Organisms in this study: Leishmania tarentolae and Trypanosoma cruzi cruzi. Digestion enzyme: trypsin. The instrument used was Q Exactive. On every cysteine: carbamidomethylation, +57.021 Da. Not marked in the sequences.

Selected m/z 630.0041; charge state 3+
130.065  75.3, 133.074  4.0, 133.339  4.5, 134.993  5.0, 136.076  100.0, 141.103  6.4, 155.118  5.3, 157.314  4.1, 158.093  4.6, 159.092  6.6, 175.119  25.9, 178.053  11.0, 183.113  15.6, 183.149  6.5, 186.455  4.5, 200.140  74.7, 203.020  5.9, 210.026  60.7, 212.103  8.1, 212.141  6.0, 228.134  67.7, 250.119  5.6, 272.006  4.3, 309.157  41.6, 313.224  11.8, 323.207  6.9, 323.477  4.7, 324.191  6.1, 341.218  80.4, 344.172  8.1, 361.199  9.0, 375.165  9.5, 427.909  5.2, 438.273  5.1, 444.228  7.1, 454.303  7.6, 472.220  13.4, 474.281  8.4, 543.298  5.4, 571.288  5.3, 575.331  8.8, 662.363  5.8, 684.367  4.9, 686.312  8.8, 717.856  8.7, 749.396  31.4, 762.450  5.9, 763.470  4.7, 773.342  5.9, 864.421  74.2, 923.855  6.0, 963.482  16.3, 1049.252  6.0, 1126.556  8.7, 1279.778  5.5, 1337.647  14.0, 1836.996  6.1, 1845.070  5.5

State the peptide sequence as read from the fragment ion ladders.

With m/z 630.0041 and charge 3+, the precursor has a neutral mass of 1886.990 Da.

Take water plus a proton (19.018) as the start and read the y series from the C-terminus:
y1 175.119: +156.101 = R
y2 361.199: +186.080 = W
y3 474.281: +113.082 = L/I
y4 575.331: +101.050 = T
y5 662.363: +87.032 = S
y6 749.396: +87.033 = S
y7 864.421: +115.025 = D
y8 963.482: +99.061 = V
y9 1126.556: +163.074 = Y
y11 1337.647: +211.091 = tentatively N + P, order unknown
Spacing between the final y ion and MH+: 550.35 = an unassigned stretch

Here is the b series, read from the N-terminus and starting from a proton (1.007):
b2 228.134: +227.127 = tentatively A + R, or L/I + N, or Q + V, order unknown
b3 341.218: +113.084 = L/I
b4 454.303: +113.085 = L/I
b? 762.450: +308.147 = an unassigned stretch

From b 454.303, y 1337.647 and the neutral mass: 97.06 = P

Reading, N- to C-terminus: [227.127]LLP[211.091]YVDSSTLWR (unresolved stretches are given as masses). L is written for L/I.

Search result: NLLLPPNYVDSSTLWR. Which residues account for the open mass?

NL weighs 227.127, for the gap of 227.127.
PN weighs 211.096, for the gap of 211.091.
Total: 1886.989 Da calculated, 1886.990 Da from the precursor.

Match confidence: 99%
Peaks accounted for: 136.076 -> imm Y | 158.093 -> y_1-NH3 | 159.092 -> imm W | 175.119 -> y_1 | 200.140 -> a_2 | 212.103 -> int. PN | 228.134 -> b_2 | 309.157 -> int. PPN | 313.224 -> a_3 | 323.207 -> b_3-H2O | 324.191 -> b_3-NH3 | 341.218 -> b_3 | 344.172 -> y_2-NH3 | 361.199 -> y_2 | 375.165 -> int. PNY | 454.303 -> b_4 | 472.220 -> int. PPNY | 474.281 -> y_3 | 571.288 -> int. PPNYV | 575.331 -> y_4 | 662.363 -> y_5 | 686.312 -> int. PPNYVD | 717.856 -> y_12++ | 749.396 -> y_6 | 762.450 -> b_7 | 864.421 -> y_7 | 963.482 -> y_8 | 1126.556 -> y_9 | 1337.647 -> y_11